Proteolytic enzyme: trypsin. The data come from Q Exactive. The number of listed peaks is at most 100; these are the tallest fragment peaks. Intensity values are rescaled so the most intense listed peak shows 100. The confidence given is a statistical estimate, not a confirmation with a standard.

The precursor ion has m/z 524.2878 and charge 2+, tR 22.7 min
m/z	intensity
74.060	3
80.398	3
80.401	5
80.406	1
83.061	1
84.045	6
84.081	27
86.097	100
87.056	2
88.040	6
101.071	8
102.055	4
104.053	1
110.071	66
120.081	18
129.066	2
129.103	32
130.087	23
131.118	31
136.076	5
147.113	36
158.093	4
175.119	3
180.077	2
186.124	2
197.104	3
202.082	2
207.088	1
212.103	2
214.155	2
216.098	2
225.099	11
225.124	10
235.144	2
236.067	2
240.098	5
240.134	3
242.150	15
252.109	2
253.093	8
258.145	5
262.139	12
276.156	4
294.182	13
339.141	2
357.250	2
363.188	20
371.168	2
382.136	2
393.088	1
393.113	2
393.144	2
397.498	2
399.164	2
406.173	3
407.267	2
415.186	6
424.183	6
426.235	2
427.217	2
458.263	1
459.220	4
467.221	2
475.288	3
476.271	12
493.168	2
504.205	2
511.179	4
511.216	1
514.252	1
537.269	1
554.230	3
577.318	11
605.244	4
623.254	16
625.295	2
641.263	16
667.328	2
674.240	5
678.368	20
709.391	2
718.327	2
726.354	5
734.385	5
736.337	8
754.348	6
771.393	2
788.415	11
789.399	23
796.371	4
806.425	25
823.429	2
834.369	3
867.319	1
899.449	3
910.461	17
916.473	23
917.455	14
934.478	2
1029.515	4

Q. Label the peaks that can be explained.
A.
* 86.097 = immonium L/I
* 147.113 = y(1)
* 129.103 = y(1)-H2O
* 84.081 = immonium K-NH3
* 806.425 = y(7)
* 916.473 = y(8)-H2O
* 130.087 = y(1)-NH3
* 789.399 = y(7)-NH3
* 363.188 = y(3)
* 678.368 = y(6)
* 242.150 = b(2)
* 917.455 = y(8)-NH3
* 476.271 = y(4)
* 577.318 = y(5)
* 788.415 = y(7)-H2O
* 225.124 = b(2)-NH3
* 101.071 = immonium Q
* 84.045 = immonium E-H2O
* 258.145 = y(2)-H2O
* 276.156 = y(2)
* 102.055 = immonium E
* 459.220 = internal QQTT
* 74.060 = immonium T
* 934.478 = y(8)
* 214.155 = a(2)
* 458.263 = y(4)-H2O

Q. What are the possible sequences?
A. LQQTTLSEK
Chance of being right: 0.99
Other candidates: none
Apparently also in the isolation window: HSNTNSLFK/2 at m/z 524.27, with b(2) 225.099, y(2) 294.182, b(3) 339.141, y(3) 407.267, b(5) 554.230, b(6) 641.263, y(6) 709.391, b(7) 754.348, y(7) 823.429, y(8) 910.461